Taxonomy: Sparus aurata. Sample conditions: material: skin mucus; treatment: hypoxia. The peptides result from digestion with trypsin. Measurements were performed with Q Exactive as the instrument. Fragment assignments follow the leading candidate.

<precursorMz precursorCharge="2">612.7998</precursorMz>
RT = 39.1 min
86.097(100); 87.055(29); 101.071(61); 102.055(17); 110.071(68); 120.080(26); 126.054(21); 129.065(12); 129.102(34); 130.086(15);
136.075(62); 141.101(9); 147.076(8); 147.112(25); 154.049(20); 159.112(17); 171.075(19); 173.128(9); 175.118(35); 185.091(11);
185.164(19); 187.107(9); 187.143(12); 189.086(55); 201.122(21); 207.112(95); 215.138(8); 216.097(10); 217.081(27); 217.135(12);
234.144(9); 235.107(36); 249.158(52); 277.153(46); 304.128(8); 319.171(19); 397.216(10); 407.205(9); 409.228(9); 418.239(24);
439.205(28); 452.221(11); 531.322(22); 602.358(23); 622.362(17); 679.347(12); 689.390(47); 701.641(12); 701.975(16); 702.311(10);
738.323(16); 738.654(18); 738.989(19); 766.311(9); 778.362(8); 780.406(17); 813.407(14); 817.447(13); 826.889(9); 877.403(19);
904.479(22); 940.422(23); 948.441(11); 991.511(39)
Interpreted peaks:
  147.112 y1
  877.403 y9
  439.205 y9^2
  948.441 y10
  277.153 b2
  129.102 y1-H2O
  130.086 y1-NH3
  813.407 y9-CH4SO
  407.205 y9-CH4SO^2
  249.158 a2
  86.097 imm. L/I
  136.075 imm. Y
Ranked matches: {"YLAPSGPSGTM[Oxidation]K": "90%"}
Precursor error: -0.5 ppm | Bonds covered: 3 of 11 | Organism: Sparus aurata | Observed mass: 1223.585 Da